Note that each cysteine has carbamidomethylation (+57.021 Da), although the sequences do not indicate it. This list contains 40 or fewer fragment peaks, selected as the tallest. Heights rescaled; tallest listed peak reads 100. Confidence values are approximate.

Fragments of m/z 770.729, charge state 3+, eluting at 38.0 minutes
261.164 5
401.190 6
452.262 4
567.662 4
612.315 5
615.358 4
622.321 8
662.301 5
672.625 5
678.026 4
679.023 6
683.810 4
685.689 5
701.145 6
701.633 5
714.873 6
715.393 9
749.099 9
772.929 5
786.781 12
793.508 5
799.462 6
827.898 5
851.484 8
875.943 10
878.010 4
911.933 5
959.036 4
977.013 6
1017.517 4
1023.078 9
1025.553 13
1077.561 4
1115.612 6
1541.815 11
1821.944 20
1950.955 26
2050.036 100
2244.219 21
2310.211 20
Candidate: FIVEAANHPTDPDADEILSKK
Certainty: very likely
PTMs: none | Molecular formula: C102H160N26O35 | Monoisotopic mass: 2309.1539 Da | Matched intensity: 44% | Backbone bonds with an ion: 7 of 20 | Measured neutral mass: 2309.165 Da | Order taken from the database: F1-I2, A6-H8, P9-D11, P12-D13, A14-K21
Ion assignments:
261.164 5 b2+
401.190 6 none
452.262 4 y8++
567.662 4 none
612.315 5 none
615.358 4 none
622.321 8 none
662.301 5 none
672.625 5 none
678.026 4 none
679.023 6 none
683.810 4 none
685.689 5 none
701.145 6 none
701.633 5 none
714.873 6 y13++
715.393 9 none
749.099 9 none
772.929 5 none
786.781 12 none
793.508 5 none
799.462 6 none
827.898 5 none
851.484 8 none
875.943 10 y16++
878.010 4 none
911.933 5 none
959.036 4 none
977.013 6 none
1017.517 4 none
1023.078 9 none
1025.553 13 none
1077.561 4 none
1115.612 6 y10+
1541.815 11 none
1821.944 20 y17+
1950.955 26 y18+
2050.036 100 y19+
2244.219 21 none
2310.211 20 none

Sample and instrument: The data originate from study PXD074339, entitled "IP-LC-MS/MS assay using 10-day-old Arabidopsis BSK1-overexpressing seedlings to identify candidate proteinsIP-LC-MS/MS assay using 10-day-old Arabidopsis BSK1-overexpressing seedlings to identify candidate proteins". Species sampled: Arabidopsis thaliana. Conditions of this sample: material: seedlings; time: 10 days; extract: anti-GFP immunoprecipitation. Protease: trypsin. Data were collected with CID fragmentation on timsTOF Pro.